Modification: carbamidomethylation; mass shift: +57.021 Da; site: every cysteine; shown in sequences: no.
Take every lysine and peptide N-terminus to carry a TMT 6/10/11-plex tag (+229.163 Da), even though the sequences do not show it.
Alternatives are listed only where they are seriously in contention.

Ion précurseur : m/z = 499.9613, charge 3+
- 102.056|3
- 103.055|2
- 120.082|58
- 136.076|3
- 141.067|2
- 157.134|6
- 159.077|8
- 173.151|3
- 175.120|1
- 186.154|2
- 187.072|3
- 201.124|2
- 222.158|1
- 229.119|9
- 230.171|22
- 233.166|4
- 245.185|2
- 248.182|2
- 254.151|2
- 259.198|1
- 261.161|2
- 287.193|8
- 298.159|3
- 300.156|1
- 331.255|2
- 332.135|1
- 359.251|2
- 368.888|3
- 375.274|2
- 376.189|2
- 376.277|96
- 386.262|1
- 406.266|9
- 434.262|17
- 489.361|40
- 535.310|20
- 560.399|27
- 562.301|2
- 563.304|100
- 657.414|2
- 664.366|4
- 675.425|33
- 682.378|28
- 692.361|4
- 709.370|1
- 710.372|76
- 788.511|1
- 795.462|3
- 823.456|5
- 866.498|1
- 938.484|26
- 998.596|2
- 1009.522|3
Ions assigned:
- 376.28: y1 +K
- 489.36: y2 +I
- 245.19: y2++
- 560.40: y3 +A
- 675.43: y4 +D
- 788.51: y5 +I
- 287.19: b1 +G
- 434.26: b2 +F
- 563.30: b3 +E
- 710.37: b4 +F
- 823.46: b5 +I
- 938.48: b6 +D
- 1009.52: b7 +A
- 359.25: y1-NH3
- 657.41: y4-H2O
- 692.36: b4-H2O
- 259.20: a1
- 406.27: a2
- 535.31: a3
- 682.38: a4
- 795.46: a5
- 159.08: internal DA-CO
- 187.07: internal DA
- 201.12: internal ID-CO
- 229.12: internal ID
- 233.17: internal FI-CO
- 261.16: internal FI
- 300.16: internal IDA
- 376.19: internal FID
- 102.06: immonium E
- 120.08: immonium F
- 230.17: cleaved tag
Best hit: GFEFIDAIK
Match confidence: near certain
Mods: only the fixed ones | Molecular formula: C66[13C]8H114N12[15N]2O18 | Monoisotopic mass: 1496.8645 Da | Matched intensity: 93% | Cleavages seen: 8 of 8 | Source protein: Elongation factor G (fusA, Q0K611) | Organism: Cupriavidus necator | Observed mass: 1496.862 Da | Order not shown by the fragments: none

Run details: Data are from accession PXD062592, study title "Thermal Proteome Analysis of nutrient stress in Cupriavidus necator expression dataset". The material is from Cupriavidus necator H16. Experimental condition: strain: H16; material: cells. Digest: trypsin. Instrument of acquisition: Q Exactive. Where isotope peaks gave a fragment's charge, it was converted to its singly charged m/z.